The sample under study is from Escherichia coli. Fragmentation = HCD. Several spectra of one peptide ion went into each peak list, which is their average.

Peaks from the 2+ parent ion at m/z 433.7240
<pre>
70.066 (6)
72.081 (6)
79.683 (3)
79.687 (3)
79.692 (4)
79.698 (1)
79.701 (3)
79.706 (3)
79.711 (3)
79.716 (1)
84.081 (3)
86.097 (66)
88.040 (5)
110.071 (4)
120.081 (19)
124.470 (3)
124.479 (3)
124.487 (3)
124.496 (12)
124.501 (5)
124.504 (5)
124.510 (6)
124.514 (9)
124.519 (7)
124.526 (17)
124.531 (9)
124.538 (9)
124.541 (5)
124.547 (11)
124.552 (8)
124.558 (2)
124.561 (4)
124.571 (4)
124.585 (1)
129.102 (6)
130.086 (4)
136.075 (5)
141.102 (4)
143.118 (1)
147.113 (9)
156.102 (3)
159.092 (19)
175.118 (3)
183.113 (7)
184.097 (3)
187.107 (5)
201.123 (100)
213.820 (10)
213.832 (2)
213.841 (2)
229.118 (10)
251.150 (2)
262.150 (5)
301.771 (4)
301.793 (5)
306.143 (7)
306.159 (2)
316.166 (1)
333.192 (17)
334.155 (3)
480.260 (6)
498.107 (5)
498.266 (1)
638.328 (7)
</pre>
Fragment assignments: {"y1+ +K": 147.113, "y2+ +W": 333.192, "y3+ +F": 480.260, "y5+ +SA": 638.328, "b2+ +DL": 229.118, "y1-H2O+": 129.102, "y1-NH3+": 130.086, "y2-NH3+": 316.166, "a1+": 88.040, "a2+": 201.123, "SAF internal": 306.143, "FW-CO internal": 306.159, "FW internal": 334.155, "imm K-NH3": 84.081, "imm L/I": 86.097, "imm F": 120.081, "imm W": 159.092}
Peptide: DLSAFWK 0.98
Modifications: none; Calculated monoisotopic mass: 865.4334 Da; Bond coverage: 4 of 6; Order not fixed by the main ion series: D1-L2, S3-A4